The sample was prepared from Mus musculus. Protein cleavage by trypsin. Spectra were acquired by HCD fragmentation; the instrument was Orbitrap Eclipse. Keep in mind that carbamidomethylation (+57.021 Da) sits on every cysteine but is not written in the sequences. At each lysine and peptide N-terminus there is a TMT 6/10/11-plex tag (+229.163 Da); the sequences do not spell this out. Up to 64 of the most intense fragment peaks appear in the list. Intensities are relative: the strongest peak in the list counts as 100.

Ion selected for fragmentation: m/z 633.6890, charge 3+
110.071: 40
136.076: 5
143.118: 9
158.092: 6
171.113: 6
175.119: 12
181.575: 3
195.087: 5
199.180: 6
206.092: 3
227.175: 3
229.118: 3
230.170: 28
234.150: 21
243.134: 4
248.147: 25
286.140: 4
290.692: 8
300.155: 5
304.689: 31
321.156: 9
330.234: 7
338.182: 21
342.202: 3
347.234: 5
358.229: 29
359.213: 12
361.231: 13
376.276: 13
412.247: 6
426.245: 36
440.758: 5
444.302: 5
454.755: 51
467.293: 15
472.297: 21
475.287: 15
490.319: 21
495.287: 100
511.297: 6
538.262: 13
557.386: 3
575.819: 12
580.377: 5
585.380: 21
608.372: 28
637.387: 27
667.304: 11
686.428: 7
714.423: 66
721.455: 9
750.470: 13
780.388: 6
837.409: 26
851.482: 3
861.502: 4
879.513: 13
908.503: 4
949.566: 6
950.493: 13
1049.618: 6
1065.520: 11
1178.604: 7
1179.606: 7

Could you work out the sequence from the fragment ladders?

The 3+ precursor ion, m/z 633.6890, has neutral mass 1898.045 Da.

Take water plus a proton (19.018) as the start and read the y series from the C-terminus:
y1 175.119: +156.101 = R
y2 338.182: +163.063 = Y
y4 538.262: +200.080 = a gap that fits A + E (order open)
y5 667.304: +129.042 = E
y6 780.388: +113.084 = L/I
y7 837.409: +57.021 = G
y8 950.493: +113.084 = L/I
y9 1065.520: +115.027 = D
y10 1178.604: +113.084 = L/I
Whole peptide (MH+) minus the last y ion: 720.45 = a stretch of undetermined residues

With a proton (1.007) as the starting point, the b ladder from the N-terminus reads:
b1 358.229: +357.222 = Q with the terminal +229.16
b2 495.287: +137.058 = H
b3 608.372: +113.085 = L/I
b4 721.455: +113.083 = L/I
b6 949.566: +228.111 = a gap that fits D + L/I, or E + V, or M + P (order open)

Partial sequence: QHLLLDLGLE{200.080}YR. Read L as L or I.

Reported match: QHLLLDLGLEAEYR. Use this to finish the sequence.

Gap 200.080 -> AE (200.080)
Its calculated mass is 1898.046 Da, and the precursor gives 1898.045.

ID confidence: 99%
Peak assignments:
Imm-H 110.071
Imm-Y 136.076
int(LG-CO) 143.118
y1-NH3 158.092
int(LG) 171.113
y1 175.119
int(LL-CO) 199.180
int(LL) 227.175
int(LD) 229.118
whole tag 230.170
int(LE) 243.134
b2++ 248.147
int(DLG) 286.140
int(GLE) 300.155
b3++ 304.689
y2-NH3 321.156
a1 330.234
y2 338.182
int(LLD) 342.202
b1 358.229
b4++ 361.231
a2 467.293
b6++ 475.287
b2 495.287
y4 538.262
a3 580.377
b3 608.372
y5 667.304
b4 721.455
y6 780.388
y7 837.409
b6 949.566
y8 950.493
y9 1065.520
y10 1178.604
y10 iso1 1179.606
Looks chimeric with: EIIEHGIELFNK (3+), giving y1 376.276, b2 472.297, y2 490.319, b3 585.380, y3 637.387, b4 714.423, y4 750.470, b5 851.482, y5 879.513, b6 908.503, y7 1049.618